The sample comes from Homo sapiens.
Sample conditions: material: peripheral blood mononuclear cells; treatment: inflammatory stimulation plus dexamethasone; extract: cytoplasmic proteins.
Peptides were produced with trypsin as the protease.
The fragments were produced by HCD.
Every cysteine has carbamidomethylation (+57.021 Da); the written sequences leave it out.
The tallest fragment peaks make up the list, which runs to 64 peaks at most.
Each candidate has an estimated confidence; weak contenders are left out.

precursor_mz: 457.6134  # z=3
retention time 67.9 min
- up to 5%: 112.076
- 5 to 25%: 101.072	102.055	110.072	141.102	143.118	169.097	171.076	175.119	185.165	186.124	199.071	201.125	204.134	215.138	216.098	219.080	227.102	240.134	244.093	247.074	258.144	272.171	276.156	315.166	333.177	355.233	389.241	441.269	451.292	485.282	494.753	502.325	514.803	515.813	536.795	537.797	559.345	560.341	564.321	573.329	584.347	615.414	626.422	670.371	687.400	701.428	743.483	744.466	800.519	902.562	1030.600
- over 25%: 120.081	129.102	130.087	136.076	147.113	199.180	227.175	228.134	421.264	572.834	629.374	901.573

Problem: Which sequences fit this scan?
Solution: ILNETGKILLEK
Conf.: firm
Alternative assignments: none found

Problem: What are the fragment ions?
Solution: y_1 147.113, y_2 276.156, y_3 389.241, y_4 502.325, y_5 615.414, y_7 800.519, y_8 901.573, y_8(2+) 451.292, y_9(2+) 515.813, y_10(2+) 572.834, y_11(2+) 629.374, b_2 227.175, y_1-H2O 129.102, y_1-NH3 130.087, y_2-H2O 258.144, y_10-NH3(2+) 564.321, a_2 199.180, int GK 186.124, int NE-CO 216.098, int LN 228.134, int NE 244.093, immonium E 102.055

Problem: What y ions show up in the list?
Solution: y1, y2, y3, y4, y5, y7, y8, y9, y10 and y11.